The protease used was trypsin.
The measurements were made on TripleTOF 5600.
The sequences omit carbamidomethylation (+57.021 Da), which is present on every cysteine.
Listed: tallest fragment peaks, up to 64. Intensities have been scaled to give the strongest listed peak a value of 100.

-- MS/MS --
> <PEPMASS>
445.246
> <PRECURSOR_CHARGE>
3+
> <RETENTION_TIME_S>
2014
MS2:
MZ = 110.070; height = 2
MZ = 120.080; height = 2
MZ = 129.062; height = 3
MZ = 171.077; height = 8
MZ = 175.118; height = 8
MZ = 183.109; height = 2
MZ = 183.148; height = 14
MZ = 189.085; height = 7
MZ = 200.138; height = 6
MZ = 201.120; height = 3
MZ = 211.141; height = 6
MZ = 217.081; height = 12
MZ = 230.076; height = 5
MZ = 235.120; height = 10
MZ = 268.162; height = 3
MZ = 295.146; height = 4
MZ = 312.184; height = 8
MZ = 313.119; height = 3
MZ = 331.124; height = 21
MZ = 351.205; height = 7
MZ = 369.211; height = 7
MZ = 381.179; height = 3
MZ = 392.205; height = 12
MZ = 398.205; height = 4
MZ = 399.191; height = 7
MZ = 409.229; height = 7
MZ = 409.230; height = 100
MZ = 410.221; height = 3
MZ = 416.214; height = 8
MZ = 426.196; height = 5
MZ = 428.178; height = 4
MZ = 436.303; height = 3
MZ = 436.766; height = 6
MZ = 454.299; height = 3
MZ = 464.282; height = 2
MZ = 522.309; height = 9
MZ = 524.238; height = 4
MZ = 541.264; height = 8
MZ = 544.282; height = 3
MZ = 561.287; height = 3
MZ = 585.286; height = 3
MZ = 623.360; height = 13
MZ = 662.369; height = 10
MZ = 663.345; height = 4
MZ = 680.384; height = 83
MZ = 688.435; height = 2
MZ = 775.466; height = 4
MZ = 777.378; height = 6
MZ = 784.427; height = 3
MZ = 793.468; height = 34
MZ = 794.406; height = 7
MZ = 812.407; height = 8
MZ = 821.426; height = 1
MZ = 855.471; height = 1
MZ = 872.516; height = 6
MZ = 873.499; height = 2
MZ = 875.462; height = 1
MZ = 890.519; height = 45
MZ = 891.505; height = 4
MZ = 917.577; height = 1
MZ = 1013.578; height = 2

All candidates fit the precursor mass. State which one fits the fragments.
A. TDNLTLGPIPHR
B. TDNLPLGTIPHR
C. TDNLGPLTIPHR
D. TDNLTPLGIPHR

B
The counts of b and y ions that match are 7 for A, 12 for B, 9 for C and 7 for D.

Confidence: 0.99
Annotated peaks:
mz,ion
110.070,Imm-H
175.118,y1
189.085,a2
217.081,b2
230.076,internal DN
235.120,internal PH
268.162,internal PLG
295.146,y2-NH3
312.184,y5^2
331.124,b3
369.211,internal PLGT
392.205,y3-NH3
409.230,y3
426.196,b4-H2O
522.309,y4
524.238,b5-NH3
541.264,b5
623.360,y5
662.369,y6-H2O
680.384,y6
793.468,y7
794.406,b8-H2O
812.407,b8
872.516,y8-H2O
873.499,y8-NH3
890.519,y8